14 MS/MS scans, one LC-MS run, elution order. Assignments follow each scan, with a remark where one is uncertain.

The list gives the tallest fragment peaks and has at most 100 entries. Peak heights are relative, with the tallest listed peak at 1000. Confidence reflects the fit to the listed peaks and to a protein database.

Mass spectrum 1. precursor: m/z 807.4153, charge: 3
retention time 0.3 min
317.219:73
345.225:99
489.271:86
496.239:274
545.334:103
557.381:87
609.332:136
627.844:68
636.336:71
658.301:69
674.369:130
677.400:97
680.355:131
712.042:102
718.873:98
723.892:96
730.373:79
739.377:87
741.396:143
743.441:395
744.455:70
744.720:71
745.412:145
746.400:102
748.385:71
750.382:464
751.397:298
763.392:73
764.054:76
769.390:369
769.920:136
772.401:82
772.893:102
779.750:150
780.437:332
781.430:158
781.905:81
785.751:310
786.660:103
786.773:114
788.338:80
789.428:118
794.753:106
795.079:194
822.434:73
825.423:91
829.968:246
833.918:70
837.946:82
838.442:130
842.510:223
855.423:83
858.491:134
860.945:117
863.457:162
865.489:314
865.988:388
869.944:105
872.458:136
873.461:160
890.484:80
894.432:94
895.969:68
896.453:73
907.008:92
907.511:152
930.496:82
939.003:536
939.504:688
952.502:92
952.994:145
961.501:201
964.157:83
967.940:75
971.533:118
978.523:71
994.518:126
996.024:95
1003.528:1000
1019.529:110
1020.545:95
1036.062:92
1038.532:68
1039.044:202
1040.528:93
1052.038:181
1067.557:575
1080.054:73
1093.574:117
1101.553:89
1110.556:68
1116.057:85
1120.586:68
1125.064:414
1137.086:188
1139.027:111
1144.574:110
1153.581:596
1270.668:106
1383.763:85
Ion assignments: 677.400 (y6), 863.457 (y8), 723.892 (y13++), 780.437 (y14++), 829.968 (y15++), 865.489 (y16++), 939.003 (y17++), 1003.528 (y18++), 1039.044 (y19++), 1067.557 (y20++), 712.042 (y20+++), 1125.064 (y21++), 750.382 (y21+++), 1153.581 (y22++), 769.390 (y22+++), 907.008 (y17-CH4SO++), 930.496 (y17-NH3++), 971.533 (y18-CH4SO++), 994.518 (y18-H2O++), 1116.057 (y21-H2O++), 1144.574 (y22-H2O++), 785.751 (prec-CH4SO+++), 865.988 (y16++ 13C), 907.511 (y17-CH4SO++ 13C), 939.504 (y17++ 13C)
Best candidate: IGDGAEM(ox)AVLELVELGESLSSKR selected as M+1 (confidence 0.99)
Calculated monoisotopic mass: 2418.2312 Da
Explained intensity: 47%
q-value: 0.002

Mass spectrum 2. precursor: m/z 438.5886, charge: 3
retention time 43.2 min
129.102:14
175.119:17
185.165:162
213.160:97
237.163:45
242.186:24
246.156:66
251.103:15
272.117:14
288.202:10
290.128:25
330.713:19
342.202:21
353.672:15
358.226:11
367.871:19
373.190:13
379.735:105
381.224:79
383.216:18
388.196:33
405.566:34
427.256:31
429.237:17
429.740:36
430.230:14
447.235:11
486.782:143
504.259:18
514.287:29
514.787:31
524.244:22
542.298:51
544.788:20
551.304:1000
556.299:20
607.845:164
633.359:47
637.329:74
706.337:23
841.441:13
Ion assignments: 175.119 (y1), 288.202 (y2), 237.163 (y4++), 379.735 (y6++), 486.782 (y8++), 551.304 (y9++), 367.871 (y9+++), 607.845 (y10++), 405.566 (y10+++), 213.160 (b2), 342.202 (b3), 556.299 (b5), 841.441 (b7), 542.298 (y9-H2O++), 185.165 (a2), 242.186 (int KI)
Best candidate: VLEVDRQ(deam)GKIR (confidence 0.99)
Calculated monoisotopic mass: 1312.7463 Da
Explained intensity: 73%
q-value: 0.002

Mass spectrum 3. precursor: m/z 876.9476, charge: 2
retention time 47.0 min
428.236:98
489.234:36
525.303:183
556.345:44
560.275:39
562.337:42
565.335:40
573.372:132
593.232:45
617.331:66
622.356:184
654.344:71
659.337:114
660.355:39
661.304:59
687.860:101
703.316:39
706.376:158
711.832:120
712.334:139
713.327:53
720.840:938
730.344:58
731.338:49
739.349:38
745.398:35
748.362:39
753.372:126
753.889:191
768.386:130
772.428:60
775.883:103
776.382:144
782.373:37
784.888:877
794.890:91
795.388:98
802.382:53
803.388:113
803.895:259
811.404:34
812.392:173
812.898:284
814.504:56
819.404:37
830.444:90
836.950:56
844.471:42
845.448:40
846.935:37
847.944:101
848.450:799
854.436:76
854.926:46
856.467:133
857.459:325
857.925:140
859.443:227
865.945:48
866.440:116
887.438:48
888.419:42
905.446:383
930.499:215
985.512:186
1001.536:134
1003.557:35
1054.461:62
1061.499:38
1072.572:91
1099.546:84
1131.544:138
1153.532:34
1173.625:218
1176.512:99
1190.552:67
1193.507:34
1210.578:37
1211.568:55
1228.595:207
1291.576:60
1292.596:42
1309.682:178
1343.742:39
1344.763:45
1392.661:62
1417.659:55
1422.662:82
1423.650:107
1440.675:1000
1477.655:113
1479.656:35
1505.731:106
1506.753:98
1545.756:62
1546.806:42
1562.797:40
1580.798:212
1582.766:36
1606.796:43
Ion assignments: 565.335 (y5), 622.356 (y6), 848.450 (y8), 985.512 (y9), 1099.546 (y10), 1228.595 (y11), 1440.675 (y13), 720.840 (y13++), 784.888 (y14++), 525.303 (b5), 654.344 (b6), 768.386 (b7), 905.446 (b8), 1131.544 (b10), 1392.661 (b13), 1505.731 (b14), 753.372 (b14++), 1606.796 (b15), 803.895 (b15++), 830.444 (y8-H2O), 1210.578 (y11-H2O), 1211.568 (y11-NH3), 1422.662 (y13-H2O), 1423.650 (y13-NH3), 711.832 (y13-H2O++), 712.334 (y13-NH3++), 775.883 (y14-H2O++), 776.382 (y14-NH3++), 887.438 (b8-H2O), 888.419 (b8-NH3), 794.890 (b15-H2O++), 795.388 (b15-NH3++), 593.232 (int PDQ(deam)NH)
Best candidate: AIKPDQ(deam)NHPQ(deam)GGFITK (confidence 0.99)
Calculated monoisotopic mass: 1751.8842 Da
Explained intensity: 55%
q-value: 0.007

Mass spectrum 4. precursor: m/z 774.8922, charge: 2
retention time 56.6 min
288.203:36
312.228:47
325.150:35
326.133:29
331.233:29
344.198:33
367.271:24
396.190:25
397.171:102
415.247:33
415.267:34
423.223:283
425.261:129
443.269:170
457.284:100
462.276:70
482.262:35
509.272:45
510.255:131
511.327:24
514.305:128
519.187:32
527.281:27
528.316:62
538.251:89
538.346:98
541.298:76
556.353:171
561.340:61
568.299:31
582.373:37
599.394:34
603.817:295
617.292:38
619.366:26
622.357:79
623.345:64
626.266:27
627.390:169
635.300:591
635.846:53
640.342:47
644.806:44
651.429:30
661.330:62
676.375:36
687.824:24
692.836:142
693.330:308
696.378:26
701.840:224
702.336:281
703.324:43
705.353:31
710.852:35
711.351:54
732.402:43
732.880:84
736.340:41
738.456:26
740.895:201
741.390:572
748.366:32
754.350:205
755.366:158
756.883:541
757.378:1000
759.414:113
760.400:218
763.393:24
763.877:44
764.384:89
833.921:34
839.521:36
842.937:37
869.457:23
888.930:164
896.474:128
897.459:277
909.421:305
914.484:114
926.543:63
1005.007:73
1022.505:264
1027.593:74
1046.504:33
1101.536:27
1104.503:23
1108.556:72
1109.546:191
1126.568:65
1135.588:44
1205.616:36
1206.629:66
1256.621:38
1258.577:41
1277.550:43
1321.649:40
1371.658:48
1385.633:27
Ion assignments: 288.203 (y2), 425.261 (y3), 538.346 (y4), 651.429 (y5), 738.456 (y6), 839.521 (y7), 926.543 (y8), 1027.593 (y9), 514.305 (y9++), 519.187 (b4), 1258.577 (b11), 1371.658 (b12), 1104.503 (b10-NH3), 741.390 (prec-CH4SO++), 764.384 (prec-H2O++)
Best candidate: M(ox)ENQTSTSLLHIR selected as M+3 (confidence 0.90)
Calculated monoisotopic mass: 1544.7617 Da
Explained intensity: 13%

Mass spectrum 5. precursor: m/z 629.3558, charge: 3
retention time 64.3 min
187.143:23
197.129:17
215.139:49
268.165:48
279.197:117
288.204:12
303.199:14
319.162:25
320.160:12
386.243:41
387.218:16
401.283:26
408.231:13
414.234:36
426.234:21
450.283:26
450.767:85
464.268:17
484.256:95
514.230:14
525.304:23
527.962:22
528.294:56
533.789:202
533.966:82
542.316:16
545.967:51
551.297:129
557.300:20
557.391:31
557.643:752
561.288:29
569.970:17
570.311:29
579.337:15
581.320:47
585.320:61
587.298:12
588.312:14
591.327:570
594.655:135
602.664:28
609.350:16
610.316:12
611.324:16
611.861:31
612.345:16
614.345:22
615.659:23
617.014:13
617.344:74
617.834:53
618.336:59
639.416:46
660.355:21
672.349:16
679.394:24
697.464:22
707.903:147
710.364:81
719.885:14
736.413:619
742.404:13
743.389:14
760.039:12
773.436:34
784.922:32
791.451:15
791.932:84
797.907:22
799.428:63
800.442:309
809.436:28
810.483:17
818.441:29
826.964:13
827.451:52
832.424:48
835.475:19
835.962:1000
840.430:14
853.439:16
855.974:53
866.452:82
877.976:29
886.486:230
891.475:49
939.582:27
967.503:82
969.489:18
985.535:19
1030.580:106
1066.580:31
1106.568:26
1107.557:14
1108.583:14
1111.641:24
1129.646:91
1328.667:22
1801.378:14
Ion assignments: 288.204 (y2), 401.283 (y3), 557.391 (y4), 279.197 (y4++), 386.243 (y6++), 450.767 (y7++), 579.337 (y9++), 679.394 (y11++), 707.903 (y12++), 736.413 (y13++), 800.442 (y14++), 533.966 (y14+++), 835.962 (y15++), 557.643 (y15+++), 886.486 (y16++), 591.327 (y16+++), 215.139 (b2), 414.234 (b4), 985.535 (b10), 1328.667 (b13), 799.428 (b15++), 855.974 (b16++), 791.932 (y14-NH3++), 826.964 (y15-H2O++), 827.451 (y15-NH3++), 877.976 (y16-NH3++), 197.129 (b2-H2O), 268.165 (b3-H2O), 187.143 (a2)
Best candidate: ITAQGGLSKEEVDRLIR selected as M+1 (confidence 0.99)
Calculated monoisotopic mass: 1884.0429 Da
Explained intensity: 64%
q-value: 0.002

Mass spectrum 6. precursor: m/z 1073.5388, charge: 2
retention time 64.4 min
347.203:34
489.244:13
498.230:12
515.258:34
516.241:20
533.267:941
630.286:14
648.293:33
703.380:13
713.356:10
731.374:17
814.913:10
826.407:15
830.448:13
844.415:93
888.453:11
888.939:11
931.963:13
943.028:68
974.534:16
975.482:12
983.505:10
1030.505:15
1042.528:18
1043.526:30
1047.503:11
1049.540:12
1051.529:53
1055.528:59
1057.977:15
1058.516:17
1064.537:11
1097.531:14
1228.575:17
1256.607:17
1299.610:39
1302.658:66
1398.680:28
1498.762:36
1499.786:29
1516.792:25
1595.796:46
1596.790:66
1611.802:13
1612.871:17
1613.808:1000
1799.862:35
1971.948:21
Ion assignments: 347.203 (y3), 533.267 (y5), 648.293 (y6), 844.415 (y8), 814.913 (y16++), 888.453 (y17++), 931.963 (y18++), 975.482 (y19++), 731.374 (b8), 830.448 (b9), 1302.658 (b13), 1498.762 (b15), 1613.808 (b16), 1799.862 (b18), 1971.948 (b20), 515.258 (y5-H2O), 516.241 (y5-NH3), 630.286 (y6-H2O), 826.407 (y8-H2O), 1097.531 (y10-NH3), 1228.575 (y11-NH3), 1299.610 (y12-NH3), 1398.680 (y13-NH3), 1611.802 (y16-NH3), 713.356 (b8-H2O), 1595.796 (b16-H2O), 1596.790 (b16-NH3), 703.380 (a8), 1064.537 (prec-H2O++)
Best candidate: PVSSFGGVVAMNRPVDGETAR (confidence 0.99)
Calculated monoisotopic mass: 2145.0637 Da
Explained intensity: 86%
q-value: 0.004
Cleavage: one end was not made by the enzyme

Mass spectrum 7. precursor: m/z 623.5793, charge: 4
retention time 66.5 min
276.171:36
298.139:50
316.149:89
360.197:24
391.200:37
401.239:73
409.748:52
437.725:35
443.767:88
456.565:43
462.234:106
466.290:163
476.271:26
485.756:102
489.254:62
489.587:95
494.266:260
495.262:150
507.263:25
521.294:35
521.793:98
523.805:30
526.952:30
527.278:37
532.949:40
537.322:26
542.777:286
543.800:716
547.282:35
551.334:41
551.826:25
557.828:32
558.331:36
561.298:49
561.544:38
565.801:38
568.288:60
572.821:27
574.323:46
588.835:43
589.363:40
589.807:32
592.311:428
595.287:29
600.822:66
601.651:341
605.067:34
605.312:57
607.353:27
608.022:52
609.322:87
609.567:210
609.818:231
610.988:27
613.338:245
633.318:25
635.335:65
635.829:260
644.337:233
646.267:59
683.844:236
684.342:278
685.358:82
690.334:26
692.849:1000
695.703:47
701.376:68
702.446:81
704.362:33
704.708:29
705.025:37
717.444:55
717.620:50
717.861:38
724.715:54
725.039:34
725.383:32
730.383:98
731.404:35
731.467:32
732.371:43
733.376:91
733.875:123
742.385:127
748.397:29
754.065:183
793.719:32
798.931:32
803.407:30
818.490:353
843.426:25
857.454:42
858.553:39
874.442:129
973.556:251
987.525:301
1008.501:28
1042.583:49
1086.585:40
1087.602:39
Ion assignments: 360.197 (y3), 485.756 (y8++), 542.777 (y9++), 592.311 (y10++), 635.829 (y11++), 692.849 (y12++), 462.234 (y12+++), 742.385 (y13++), 495.262 (y13+++), 798.931 (y14++), 532.949 (y14+++), 701.376 (y19+++), 730.383 (y20+++), 754.065 (y21+++), 565.801 (y21++++), 609.818 (b12++), 683.844 (y12-H2O++), 684.342 (y12-NH3++), 733.376 (y13-H2O++), 733.875 (y13-NH3++), 803.407 (b8-H2O), 874.442 (b9-H2O), 437.725 (b9-H2O++), 987.525 (b10-H2O), 494.266 (b10-H2O++), 1086.585 (b11-H2O), 543.800 (b11-H2O++), 600.822 (b12-H2O++), 644.337 (b13-H2O++)
Best candidate: EVASSHPIALVNSVNPDRLEGQR selected as M+3 (confidence 0.99)
Calculated monoisotopic mass: 2487.2830 Da
Explained intensity: 56%

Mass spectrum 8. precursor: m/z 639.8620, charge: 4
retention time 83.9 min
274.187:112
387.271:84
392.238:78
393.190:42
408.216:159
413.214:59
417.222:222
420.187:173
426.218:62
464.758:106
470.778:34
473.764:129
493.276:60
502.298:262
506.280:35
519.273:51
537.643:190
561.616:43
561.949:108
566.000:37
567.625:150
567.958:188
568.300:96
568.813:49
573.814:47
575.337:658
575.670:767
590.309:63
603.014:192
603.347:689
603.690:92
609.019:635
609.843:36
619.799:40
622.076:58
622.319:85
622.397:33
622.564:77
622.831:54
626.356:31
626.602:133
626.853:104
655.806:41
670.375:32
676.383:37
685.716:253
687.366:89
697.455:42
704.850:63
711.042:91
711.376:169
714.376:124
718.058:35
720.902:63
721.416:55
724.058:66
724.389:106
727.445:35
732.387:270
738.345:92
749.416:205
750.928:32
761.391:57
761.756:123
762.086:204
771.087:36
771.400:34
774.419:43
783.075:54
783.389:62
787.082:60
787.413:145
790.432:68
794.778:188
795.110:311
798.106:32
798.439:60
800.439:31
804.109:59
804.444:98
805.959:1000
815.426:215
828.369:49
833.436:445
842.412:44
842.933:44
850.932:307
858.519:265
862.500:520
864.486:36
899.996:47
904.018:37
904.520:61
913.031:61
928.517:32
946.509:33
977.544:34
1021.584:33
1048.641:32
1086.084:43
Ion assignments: 274.187 (y2), 387.271 (y3), 502.298 (y4), 603.347 (y5), 732.387 (y6), 833.436 (y7), 417.222 (y7++), 473.764 (y8++), 568.813 (y21++++), 697.455 (b7), 470.778 (b9++), 720.902 (b14++), 749.416 (b15++), 805.959 (b16++), 537.643 (b16+++), 862.500 (b17++), 575.337 (b17+++), 913.031 (b18++), 609.019 (b18+++), 977.544 (b19++), 685.716 (b20+++), 724.058 (b21+++), 761.756 (b22+++), 794.778 (b23+++), 714.376 (y6-H2O), 815.426 (y7-H2O), 408.216 (y7-H2O++), 928.517 (y8-H2O), 464.758 (y8-H2O++), 800.439 (y15-NH3++), 904.018 (b18-H2O++), 904.520 (b18-NH3++), 575.670 (b17+++ 13C), 724.389 (b21+++ 13C), 762.086 (b22+++ 13C), 795.110 (b23+++ 13C)
Best candidate: KVGSLLVNQ(deam)GDKTVGIITETDIVR (confidence 0.65); or KVGSLLVN(deam)QGDKTVGIITETDIVR (confidence 0.35)

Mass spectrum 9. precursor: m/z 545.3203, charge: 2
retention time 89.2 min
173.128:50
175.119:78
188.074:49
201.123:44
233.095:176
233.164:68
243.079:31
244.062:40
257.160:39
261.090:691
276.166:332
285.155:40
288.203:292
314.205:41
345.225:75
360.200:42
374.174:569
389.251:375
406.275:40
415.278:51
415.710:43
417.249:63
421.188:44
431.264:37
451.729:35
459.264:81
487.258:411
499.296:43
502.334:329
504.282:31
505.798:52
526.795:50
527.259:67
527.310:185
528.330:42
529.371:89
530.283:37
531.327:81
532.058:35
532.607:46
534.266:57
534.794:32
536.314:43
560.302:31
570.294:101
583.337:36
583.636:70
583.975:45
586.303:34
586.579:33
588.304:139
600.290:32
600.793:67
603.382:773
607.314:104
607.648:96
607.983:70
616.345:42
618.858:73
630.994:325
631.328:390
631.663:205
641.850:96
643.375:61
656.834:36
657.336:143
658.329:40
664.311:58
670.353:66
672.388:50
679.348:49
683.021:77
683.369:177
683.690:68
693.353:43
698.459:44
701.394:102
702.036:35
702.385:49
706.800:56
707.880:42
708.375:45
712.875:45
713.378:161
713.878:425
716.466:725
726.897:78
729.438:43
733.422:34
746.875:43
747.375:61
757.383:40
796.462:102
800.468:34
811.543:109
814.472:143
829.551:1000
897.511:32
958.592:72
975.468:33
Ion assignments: 175.119 (y1), 276.166 (y2), 389.251 (y3), 502.334 (y4), 603.382 (y5), 716.466 (y6), 829.551 (y7), 415.278 (y7++), 958.592 (y8), 261.090 (b2), 374.174 (b3), 487.258 (b4), 588.304 (b5), 701.394 (b6), 814.472 (b7), 698.459 (y6-H2O), 811.543 (y7-H2O), 406.275 (y7-H2O++), 243.079 (b2-H2O), 244.062 (b2-NH3), 570.294 (b5-H2O), 796.462 (b7-H2O), 897.511 (b8-H2O), 233.095 (a2), 459.264 (a4), 536.314 (prec-H2O++)
Best candidate: MQ(deam)ILTILTR (confidence 0.95)
Calculated monoisotopic mass: 1088.6264 Da
Explained intensity: 54%
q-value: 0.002

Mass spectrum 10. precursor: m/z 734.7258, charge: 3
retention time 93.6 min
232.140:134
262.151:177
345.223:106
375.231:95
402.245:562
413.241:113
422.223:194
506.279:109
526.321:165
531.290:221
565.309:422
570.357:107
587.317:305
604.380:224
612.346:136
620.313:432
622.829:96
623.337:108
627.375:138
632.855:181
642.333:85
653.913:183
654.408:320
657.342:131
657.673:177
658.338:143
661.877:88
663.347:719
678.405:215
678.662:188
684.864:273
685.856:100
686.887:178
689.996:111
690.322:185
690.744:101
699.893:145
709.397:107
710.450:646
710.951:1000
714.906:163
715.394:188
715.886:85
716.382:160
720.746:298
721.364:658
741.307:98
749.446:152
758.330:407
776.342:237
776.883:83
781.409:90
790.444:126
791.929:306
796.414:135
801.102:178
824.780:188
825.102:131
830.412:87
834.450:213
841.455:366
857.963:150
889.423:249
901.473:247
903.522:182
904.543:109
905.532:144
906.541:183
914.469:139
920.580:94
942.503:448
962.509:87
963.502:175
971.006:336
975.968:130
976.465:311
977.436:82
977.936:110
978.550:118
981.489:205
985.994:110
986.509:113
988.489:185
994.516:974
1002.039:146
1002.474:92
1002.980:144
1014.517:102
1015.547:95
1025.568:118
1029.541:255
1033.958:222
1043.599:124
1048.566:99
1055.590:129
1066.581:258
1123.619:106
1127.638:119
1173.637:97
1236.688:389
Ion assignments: 262.151 (y2), 375.231 (y3), 506.279 (y4), 620.313 (y5), 721.364 (y6), 834.450 (y7), 963.502 (y8), 1173.637 (y10), 587.317 (y10++), 622.829 (y11++), 686.887 (y12++), 857.963 (y15++), 901.473 (y16++), 994.516 (y17++), 663.347 (y17+++), 830.412 (b7), 1029.541 (b9), 684.864 (b12++), 791.929 (b14++), 914.469 (b16++), 971.006 (b17++), 1014.517 (b18++), 985.994 (y17-NH3++), 962.509 (b17-NH3++), 623.337 (y11++ 13C)
Best candidate: TIWSNQ(deam)VKAPLEITNMLSR (confidence 0.50); or TIWSN(deam)QVKAPLEITNMLSR (confidence 0.45)

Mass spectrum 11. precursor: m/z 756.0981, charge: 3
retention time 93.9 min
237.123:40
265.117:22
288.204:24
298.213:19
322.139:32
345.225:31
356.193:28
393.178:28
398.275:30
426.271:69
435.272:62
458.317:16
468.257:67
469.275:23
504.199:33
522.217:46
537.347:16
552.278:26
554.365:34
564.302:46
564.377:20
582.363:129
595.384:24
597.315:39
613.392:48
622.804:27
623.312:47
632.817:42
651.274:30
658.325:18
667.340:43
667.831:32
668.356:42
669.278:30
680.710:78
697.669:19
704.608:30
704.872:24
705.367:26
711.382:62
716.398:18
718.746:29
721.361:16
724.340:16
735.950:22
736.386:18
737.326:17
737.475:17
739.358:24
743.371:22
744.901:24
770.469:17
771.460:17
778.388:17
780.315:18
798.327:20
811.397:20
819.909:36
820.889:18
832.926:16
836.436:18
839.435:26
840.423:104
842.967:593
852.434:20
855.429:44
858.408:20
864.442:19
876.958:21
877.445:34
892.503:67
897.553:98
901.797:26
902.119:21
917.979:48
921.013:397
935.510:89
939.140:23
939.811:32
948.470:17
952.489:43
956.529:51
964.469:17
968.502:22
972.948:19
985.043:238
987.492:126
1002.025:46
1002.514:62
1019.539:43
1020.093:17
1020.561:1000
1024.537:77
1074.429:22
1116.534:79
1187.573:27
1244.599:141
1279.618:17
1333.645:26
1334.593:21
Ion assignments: 842.967 (y15++), 892.503 (y16++), 921.013 (y17++), 956.529 (y18++), 985.043 (y19++), 1020.561 (y20++), 680.710 (y20+++), 298.213 (b3), 426.271 (b5), 582.363 (b7), 398.275 (a5), 554.365 (a7)
Best candidate: IIAGAGVPQLTAISDVWQ(deam)VAKK (confidence 0.45); or IIAGAGVPQ(deam)LTAISDVWQVAKK (confidence 0.35)

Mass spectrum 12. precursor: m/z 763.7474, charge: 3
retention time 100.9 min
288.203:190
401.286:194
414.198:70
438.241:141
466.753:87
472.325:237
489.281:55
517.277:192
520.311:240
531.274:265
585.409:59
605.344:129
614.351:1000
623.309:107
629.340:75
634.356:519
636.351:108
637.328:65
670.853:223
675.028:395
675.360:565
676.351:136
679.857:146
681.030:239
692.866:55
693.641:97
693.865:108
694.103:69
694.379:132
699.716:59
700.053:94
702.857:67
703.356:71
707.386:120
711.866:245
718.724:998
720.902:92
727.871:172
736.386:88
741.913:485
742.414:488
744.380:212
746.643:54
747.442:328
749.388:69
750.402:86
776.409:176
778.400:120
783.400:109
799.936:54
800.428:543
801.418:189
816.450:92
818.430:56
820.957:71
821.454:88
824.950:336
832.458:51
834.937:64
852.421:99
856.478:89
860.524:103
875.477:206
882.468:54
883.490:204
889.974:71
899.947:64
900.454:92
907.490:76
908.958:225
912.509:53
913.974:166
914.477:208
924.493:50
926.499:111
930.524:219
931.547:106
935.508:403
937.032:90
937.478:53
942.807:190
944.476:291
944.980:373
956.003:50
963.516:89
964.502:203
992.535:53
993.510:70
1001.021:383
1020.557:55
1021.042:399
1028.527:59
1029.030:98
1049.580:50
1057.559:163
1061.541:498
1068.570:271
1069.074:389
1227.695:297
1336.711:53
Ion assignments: 288.203 (y2), 401.286 (y3), 472.325 (y4), 585.409 (y5), 930.524 (y8), 1227.695 (y11), 614.351 (y11++), 707.386 (y13++), 629.340 (b5), 776.409 (b6), 875.477 (b7), 438.241 (b7++), 466.753 (b8++), 1061.541 (b9), 531.274 (b9++), 679.857 (b12++), 744.380 (b13++), 852.421 (b15++), 908.958 (b16++), 944.476 (b17++), 1001.021 (b18++), 1057.559 (b19++), 912.509 (y8-H2O), 605.344 (y11-H2O++), 670.853 (b12-H2O++), 899.947 (b16-H2O++), 900.454 (b16-NH3++), 944.980 (b17++ 13C)
Best candidate: RFQ(deam)PVFVGEPSIEDTIAILR selected as M+1 (confidence 0.45)

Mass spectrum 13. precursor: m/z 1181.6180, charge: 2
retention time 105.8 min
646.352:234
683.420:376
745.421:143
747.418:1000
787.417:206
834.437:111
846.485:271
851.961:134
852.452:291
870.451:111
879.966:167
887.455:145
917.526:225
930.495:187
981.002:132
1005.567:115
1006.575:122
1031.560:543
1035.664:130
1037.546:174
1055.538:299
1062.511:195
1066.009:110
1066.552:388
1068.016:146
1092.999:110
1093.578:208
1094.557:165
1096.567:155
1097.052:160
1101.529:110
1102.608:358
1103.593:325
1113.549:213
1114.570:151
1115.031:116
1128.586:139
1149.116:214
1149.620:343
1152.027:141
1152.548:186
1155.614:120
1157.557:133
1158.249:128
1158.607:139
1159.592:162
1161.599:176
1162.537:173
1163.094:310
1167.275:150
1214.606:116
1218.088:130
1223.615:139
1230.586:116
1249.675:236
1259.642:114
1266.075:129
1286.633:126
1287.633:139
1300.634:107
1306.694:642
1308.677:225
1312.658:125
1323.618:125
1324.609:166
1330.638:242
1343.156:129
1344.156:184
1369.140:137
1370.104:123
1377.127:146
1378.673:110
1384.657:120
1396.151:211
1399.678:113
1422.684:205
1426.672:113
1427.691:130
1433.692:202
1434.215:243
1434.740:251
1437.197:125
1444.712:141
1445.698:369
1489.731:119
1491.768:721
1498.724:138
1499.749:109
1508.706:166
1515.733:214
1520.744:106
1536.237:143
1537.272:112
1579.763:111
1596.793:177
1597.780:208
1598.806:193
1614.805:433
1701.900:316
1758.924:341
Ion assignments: 747.418 (y7), 846.485 (y8), 917.526 (y9), 1031.560 (y10), 1102.608 (y11), 1249.675 (y12), 1306.694 (y13), 1434.740 (y14), 1491.768 (y15), 1701.900 (y17), 1758.924 (y18), 879.966 (y18++), 930.495 (y19++), 981.002 (y20++), 870.451 (b9), 1055.538 (b11), 1259.642 (b13), 1330.638 (b14), 1444.712 (b15), 1515.733 (b16), 1614.805 (b17), 683.420 (y7-CH4SO), 852.452 (b9-H2O), 1037.546 (b11-H2O), 1094.557 (b12-H2O), 1312.658 (b14-H2O), 1426.672 (b15-H2O), 1427.691 (b15-NH3), 1498.724 (b16-NH3), 1596.793 (b17-H2O), 1597.780 (b17-NH3), 1149.116 (prec-CH4SO++), 1149.620 (prec-CH4SO++ 13C)
Best candidate: GIETTTGPLGQGFANAVGM(ox)ALALR selected as M+1 (confidence 0.99)
Calculated monoisotopic mass: 2360.2158 Da
Explained intensity: 47%
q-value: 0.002

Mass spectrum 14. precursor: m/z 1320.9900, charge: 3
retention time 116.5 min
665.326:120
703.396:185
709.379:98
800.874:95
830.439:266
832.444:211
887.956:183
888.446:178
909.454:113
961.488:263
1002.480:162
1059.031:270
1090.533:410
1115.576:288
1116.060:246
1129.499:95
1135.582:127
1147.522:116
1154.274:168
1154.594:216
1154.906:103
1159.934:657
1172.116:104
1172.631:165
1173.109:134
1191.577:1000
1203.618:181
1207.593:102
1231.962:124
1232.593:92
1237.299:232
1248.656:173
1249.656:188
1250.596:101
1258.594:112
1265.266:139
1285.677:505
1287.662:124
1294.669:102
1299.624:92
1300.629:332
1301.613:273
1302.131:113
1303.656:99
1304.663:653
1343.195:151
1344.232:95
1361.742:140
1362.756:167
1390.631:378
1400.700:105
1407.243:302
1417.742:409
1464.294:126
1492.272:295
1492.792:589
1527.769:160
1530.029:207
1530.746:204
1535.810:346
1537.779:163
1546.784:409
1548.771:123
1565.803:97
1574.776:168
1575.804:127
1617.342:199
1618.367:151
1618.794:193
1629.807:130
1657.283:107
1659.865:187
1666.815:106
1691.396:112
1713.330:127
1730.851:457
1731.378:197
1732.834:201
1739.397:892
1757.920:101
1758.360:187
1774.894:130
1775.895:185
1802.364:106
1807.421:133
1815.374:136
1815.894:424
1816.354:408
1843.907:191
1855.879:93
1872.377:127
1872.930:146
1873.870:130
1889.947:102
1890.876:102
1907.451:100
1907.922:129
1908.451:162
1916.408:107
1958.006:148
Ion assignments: 703.396 (y6), 832.444 (y7), 961.488 (y8), 1090.533 (y9), 1191.577 (y10), 1304.663 (y11), 1417.742 (y12), 709.379 (y12++), 1546.784 (y13), 1659.865 (y14), 830.439 (y14++), 1774.894 (y15), 887.956 (y15++), 1889.947 (y16), 1002.480 (y17++), 1059.031 (y18++), 1115.576 (y19++), 1172.116 (y20++), 1285.677 (y23++), 1343.195 (y24++), 1407.243 (y25++), 1492.272 (y27++), 1535.810 (y28++), 1617.342 (y29++), 1739.397 (y31++), 1203.618 (y32+++), 1237.299 (y33+++), 1147.522 (b10), 1390.631 (b12), 1730.851 (b16), 1843.907 (b17), 1207.593 (b22++), 1815.374 (b32++), 1907.451 (b34++), 1400.700 (y12-NH3), 1872.930 (y16-NH3), 1248.656 (y22-NH3++), 1129.499 (b10-H2O), 1258.594 (b11-NH3), 800.874 (b15-NH3++), 665.326 (int PFYSGI), 1775.895 (y15 13C)
Best candidate: SYTMPFYSGIKDGGLIIINDDIELLTEEEKEDLAK selected as M+1 (confidence 0.99)
Calculated monoisotopic mass: 3958.9649 Da
Explained intensity: 52%
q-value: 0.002

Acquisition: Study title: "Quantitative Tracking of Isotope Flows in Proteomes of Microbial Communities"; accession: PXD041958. The study develops a proteomic stable isotope probing method that identifies and quantifies 15N incorporation into thousands of proteins from microbial community samples. It was validated with acid mine drainage biofilm standards of known 15N enrichment and then used to follow 15N flow from established into regrowing biofilms over time. These runs are repeat injections of one dynamic SIP sample at the first time point. Sample details: organism: acid mine drainage microbial community; material: biofilm; time: time point 0; setting: laboratory bioreactor, 40 °C, aerobic. Enzyme: trypsin. Acquisition: CID on LTQ Orbitrap Velos.